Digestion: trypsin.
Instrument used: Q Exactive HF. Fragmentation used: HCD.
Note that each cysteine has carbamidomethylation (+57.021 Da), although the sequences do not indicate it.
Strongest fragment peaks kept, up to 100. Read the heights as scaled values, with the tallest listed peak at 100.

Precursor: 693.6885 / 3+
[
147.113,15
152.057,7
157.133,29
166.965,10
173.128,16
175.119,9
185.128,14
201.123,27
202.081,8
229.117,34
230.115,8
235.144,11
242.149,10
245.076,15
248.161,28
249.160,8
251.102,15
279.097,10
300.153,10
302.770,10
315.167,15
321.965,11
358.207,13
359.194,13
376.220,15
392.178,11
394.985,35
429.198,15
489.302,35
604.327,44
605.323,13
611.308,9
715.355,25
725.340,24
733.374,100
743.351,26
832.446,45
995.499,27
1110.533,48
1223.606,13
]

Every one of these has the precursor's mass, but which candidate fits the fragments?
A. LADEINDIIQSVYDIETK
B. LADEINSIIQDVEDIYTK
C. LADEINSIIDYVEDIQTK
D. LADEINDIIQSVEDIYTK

Final answer: C, LADEINSIIDYVEDIQTK.

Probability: 0.99
Fragment matches: 733.37 -> y6 | 1110.53 -> y9 | 832.45 -> y7 | 604.33 -> y5 | 489.30 -> y4 | 229.12 -> internal ID | 157.13 -> a2 | 248.16 -> y2 | 995.50 -> y8 | 201.12 -> internal SI | 743.35 -> b7 | 715.36 -> y6-H2O | 725.34 -> b7-H2O | 173.13 -> internal SI-CO | 251.10 -> internal DY-CO | 429.20 -> b4 | 376.22 -> y3 | 245.08 -> internal DE | 315.17 -> internal INS | 147.11 -> y1 | 185.13 -> b2 | 358.21 -> y3-H2O | 1223.61 -> y10 | 359.19 -> y3-NH3 | 279.10 -> internal DY | 242.15 -> internal IQ | 300.15 -> b3 | 230.12 -> internal QT | 202.08 -> internal NS